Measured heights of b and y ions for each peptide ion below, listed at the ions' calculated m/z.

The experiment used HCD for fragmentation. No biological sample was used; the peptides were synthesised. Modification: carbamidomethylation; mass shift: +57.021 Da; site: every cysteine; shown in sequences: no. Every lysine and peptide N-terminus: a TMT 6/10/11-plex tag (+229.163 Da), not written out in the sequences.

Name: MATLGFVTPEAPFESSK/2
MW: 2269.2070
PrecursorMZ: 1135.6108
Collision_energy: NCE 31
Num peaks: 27
361.2107 10 b1
376.2757 6 y1
432.2478 15 b2
463.3078 7 y2
533.2955 27 b3
550.3398 15 y3
646.3796 27 b4
661.3455 2 y10 2+
679.3824 6 y4
703.4010 29 b5
850.4694 45 b6
923.5035 51 y6
949.5378 55 b7
994.5406 24 y7
1050.5856 70 b8
1123.5833 3 y8
1220.6360 100 y9
1276.6809 16 b10
1321.6837 55 y10
1347.7180 17 b11
1420.7521 24 y11
1567.8206 10 y12
1624.8420 31 y13
1720.8817 4 b14
1737.9260 8 y14
1838.9738 5 y15
1910.0109 3 y16

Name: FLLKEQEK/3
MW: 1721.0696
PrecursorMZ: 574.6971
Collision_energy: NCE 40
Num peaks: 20
376.2757 66 y1
377.2386 100 b1
480.8360 21 b4 2+
490.3227 84 b2
505.3183 39 y2
545.3572 29 b5 2+
560.3423 29 y5 2+
603.4067 52 b3
609.3865 23 b6 2+
616.8843 42 y6 2+
633.3769 52 y3
673.4264 56 y7 2+
762.4195 64 y4
960.6647 4 b4
1089.7073 5 b5
1119.6774 11 y5
1217.7659 2 b6
1232.7615 5 y6
1345.8456 2 y7
1346.8083 3 b7

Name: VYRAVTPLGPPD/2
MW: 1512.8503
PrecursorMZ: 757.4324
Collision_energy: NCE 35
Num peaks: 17
134.0448 3 y1
231.0975 59 y2
328.1503 100 y3
329.2386 13 b1
385.1718 19 y4
460.2818 17 b6 2+
492.3019 4 b2
508.8082 7 b7 2+
565.3502 17 b8 2+
593.8609 58 b9 2+
595.3086 11 y6
642.3873 38 b10 2+
818.5086 5 b5
919.5563 15 b6
1129.6931 19 b8
1185.6262 9 y11
1186.7146 60 b9

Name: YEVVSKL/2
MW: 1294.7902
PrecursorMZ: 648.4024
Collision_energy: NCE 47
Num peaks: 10
393.2336 33 b1
489.3598 12 y2
522.2761 100 b2
576.3918 27 y3
621.3445 49 b3
675.4603 14 y4
720.4130 19 b4
774.5287 7 y5
807.4450 6 b5
903.5712 3 y6

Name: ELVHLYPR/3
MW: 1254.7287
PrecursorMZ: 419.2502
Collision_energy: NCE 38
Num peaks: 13
175.1190 30 y1
272.1717 26 y2
343.1927 14 y5 2+
354.7157 15 b4 2+
359.2128 61 b1
411.2578 2 b5 2+
435.2350 41 y3
472.2969 100 b2
548.3191 73 y4
571.3653 84 b3
685.3780 14 y5
708.4242 6 b4
784.4464 2 y6

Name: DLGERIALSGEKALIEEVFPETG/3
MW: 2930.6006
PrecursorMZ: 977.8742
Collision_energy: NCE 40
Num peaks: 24
177.0870 44 y2
306.1296 15 y3
345.1971 76 b1
400.7268 22 b5 2+
403.1823 100 y4
457.2689 5 b6 2+
458.2812 22 b2
492.7874 5 b7 2+
515.3027 15 b3
549.3295 2 b8 2+
550.2507 17 y5
644.3453 17 b4
685.8775 12 b11 2+
800.4464 10 b5
864.5065 44 b12 2+
900.0250 59 b13 2+
913.5305 12 b6
956.5670 93 b14 2+
984.5676 5 b7
1013.1091 27 b15 2+
1077.6304 56 b16 2+
1142.1516 61 b17 2+
1191.6859 15 b18 2+
1370.7477 15 b11

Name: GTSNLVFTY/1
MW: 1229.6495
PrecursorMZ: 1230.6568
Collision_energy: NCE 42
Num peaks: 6
287.1917 10 b1
388.2393 12 b2
475.2714 21 b3
589.3143 100 b4
702.3984 24 b5
801.4668 5 b6

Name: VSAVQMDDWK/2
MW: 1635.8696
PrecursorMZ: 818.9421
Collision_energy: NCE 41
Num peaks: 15
329.2386 67 b1
376.2757 69 y1
416.2707 87 b2
487.3078 100 b3
562.3550 88 y2
586.3762 46 b4
677.3820 22 y3
714.4348 29 b5
792.4089 9 y4
845.4752 3 b6
923.4494 11 y5
960.5022 13 b7
1051.5081 6 y6
1075.5292 18 b8
1308.6455 5 y9

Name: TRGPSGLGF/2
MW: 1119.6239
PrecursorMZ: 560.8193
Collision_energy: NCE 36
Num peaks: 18
166.0863 90 y1
223.1077 100 y2
321.2003 2 b4 2+
331.2179 10 b1
336.1918 4 y3
364.7163 14 b5 2+
393.2270 65 b6 2+
449.7690 59 b7 2+
478.2798 88 b8 2+
544.3405 10 b3
577.2980 10 y6
634.3195 10 y7
641.3932 2 b4
728.4252 6 b5
785.4467 47 b6
790.4206 12 y8
898.5308 22 b7
955.5522 20 b8

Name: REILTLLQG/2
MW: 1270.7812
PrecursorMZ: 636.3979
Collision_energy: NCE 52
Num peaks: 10
204.0979 26 y2
371.2447 55 b4 2+
386.2713 100 b1
421.7685 34 b5 2+
478.3105 6 b6 2+
515.3139 79 b2
628.3979 55 b3
741.4821 38 b4
842.5297 25 b5
955.6138 4 b6